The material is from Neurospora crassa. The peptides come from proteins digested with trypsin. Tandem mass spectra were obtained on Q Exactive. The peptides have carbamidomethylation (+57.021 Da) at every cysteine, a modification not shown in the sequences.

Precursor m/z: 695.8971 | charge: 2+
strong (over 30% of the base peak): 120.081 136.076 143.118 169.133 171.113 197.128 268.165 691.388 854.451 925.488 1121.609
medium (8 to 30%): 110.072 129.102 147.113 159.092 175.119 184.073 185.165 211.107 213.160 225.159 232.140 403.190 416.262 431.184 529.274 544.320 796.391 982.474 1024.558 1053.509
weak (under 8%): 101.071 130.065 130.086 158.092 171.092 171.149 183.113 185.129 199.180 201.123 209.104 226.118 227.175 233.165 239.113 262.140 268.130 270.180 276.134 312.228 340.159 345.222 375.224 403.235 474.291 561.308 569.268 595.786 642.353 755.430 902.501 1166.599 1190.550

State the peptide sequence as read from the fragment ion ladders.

The neutral mass is 1389.780 Da for the 2+ precursor at m/z 695.8971.

The y series is read from the C-terminus and starts from water plus a proton (19.018):
y1 175.119: +156.101 = R
y2 232.140: +57.021 = G
y3 345.222: +113.082 = L/I
y4 416.262: +71.040 = A
y5 544.320: +128.058 = Q
y6 691.388: +147.068 = F
y7 854.451: +163.063 = Y
y8 925.488: +71.037 = A
y9 1024.558: +99.070 = V
y10 1121.609: +97.051 = P
Spacing between the final y ion and MH+: 269.18 = a gap (could be L/I + R, in either order)

b fragments, read from the N-terminus, starting with one proton (1.007):
b2 171.113: +170.106 = a gap (could be A + V, or G + L/I, in either order)
b3 270.180: +99.067 = V

So far the sequence reads (170.106 Da)VPVAYFQALGR, with masses in place of the unread parts. L is written for L/I.

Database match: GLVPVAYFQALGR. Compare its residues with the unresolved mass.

GL weighs 170.106, for the gap of 170.106.
Peptide mass: 1389.777 Da (calculated).

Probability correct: 0.99
Ion assignments: 925.488 -> y8, 169.133 -> int VP-CO, 136.076 -> Y immonium, 1121.609 -> y10, 197.128 -> int VP, 120.081 -> F immonium, 171.113 -> b2, 854.451 -> y7, 143.118 -> a2, 691.388 -> y6, 268.165 -> int PVA, 1024.558 -> y9, 185.165 -> int LV-CO, 175.119 -> y1, 213.160 -> int LV, 544.320 -> y5, 416.262 -> y4, 232.140 -> y2, 101.071 -> Q immonium, 158.092 -> y1-NH3, 345.222 -> y3, 185.129 -> int AL, 276.134 -> int FQ, 561.308 -> y10++, 270.180 -> b3